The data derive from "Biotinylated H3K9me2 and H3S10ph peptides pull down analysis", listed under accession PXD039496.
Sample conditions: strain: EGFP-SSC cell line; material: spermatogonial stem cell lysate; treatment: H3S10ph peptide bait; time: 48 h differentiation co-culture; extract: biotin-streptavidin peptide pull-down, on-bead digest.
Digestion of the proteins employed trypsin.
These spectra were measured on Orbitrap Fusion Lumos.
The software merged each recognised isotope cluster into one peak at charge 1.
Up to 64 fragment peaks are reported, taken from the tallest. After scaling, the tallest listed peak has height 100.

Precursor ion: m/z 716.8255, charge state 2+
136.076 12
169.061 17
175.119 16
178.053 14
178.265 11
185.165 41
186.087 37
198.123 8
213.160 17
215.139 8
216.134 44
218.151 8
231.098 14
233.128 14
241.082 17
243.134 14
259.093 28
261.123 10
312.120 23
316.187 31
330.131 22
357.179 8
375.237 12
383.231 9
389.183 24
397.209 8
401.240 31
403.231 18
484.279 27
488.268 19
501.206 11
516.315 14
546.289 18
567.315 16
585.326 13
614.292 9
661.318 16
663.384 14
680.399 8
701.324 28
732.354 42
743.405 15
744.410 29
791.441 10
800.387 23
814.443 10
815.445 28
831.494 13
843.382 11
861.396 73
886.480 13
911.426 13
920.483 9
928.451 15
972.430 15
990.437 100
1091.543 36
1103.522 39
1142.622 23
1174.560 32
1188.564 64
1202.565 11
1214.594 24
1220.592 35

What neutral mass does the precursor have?
Neutral mass = 2 × (m/z − 1.00728) = 1431.636 Da.

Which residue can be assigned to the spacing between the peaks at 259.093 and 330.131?
Delta = 71.038; match: alanine (A) (residue mass 71.037).

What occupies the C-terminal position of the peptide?
The residue is arginine (R).

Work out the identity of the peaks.
175.119 is y1 +R | 546.289 is y4 +ELE | 661.318 is y5 +D | 732.354 is y6 +A | 861.396 is y7 +E | 990.437 is y8 +E | 1103.522 is y9 +L | 1174.560 is y10 +A | 259.093 is b2 +EE | 330.131 is b3 +A | 843.382 is y7-H2O | 972.430 is y8-H2O | 241.082 is b2-H2O | 312.120 is b3-H2O | 231.098 is a2

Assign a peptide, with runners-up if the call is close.
EEALEEADELER (0.99)

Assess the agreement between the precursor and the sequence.
m/z calculated: 716.8255. Resulting error: -0.1 ppm.